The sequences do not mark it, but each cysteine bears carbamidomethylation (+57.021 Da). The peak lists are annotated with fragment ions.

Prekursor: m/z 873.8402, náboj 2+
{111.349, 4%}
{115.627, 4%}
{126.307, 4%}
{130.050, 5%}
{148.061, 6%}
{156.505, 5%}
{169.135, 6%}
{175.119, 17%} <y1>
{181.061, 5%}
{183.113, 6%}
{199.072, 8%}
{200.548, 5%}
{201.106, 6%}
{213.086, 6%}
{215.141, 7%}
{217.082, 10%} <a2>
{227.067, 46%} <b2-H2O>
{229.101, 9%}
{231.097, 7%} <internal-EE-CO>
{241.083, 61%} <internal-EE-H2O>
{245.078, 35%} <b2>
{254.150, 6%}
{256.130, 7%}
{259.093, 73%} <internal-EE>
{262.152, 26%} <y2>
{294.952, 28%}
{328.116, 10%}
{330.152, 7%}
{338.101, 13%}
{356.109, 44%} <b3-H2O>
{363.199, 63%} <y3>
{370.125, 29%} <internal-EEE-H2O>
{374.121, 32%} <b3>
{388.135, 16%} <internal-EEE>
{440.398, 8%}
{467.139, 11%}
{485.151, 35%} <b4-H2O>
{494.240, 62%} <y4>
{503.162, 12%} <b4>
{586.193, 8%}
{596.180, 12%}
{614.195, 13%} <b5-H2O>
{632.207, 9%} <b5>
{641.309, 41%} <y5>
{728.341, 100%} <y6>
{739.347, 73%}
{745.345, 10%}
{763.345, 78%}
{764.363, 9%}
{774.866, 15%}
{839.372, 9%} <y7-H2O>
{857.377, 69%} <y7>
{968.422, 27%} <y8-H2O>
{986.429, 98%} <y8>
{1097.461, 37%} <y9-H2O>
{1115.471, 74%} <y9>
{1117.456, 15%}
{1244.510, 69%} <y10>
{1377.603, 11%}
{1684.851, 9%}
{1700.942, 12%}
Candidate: EDEEEEEESFMTSR
Est. probability: 99%
Alternative assignments: none in contention
Molecular formula: C69H103N17O34S | Monoisotopic mass: 1745.6574 Da | Error: +4.8 ppm | Explained intensity: 72% | From protein: Serine/threonine-protein phosphatase 4 regulatory subunit 2 (PPP4R2, Q9NY27) | Order not fixed by the main ion series: E1-D2

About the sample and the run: This sample is of Homo sapiens origin. Note that fragmentation was by HCD.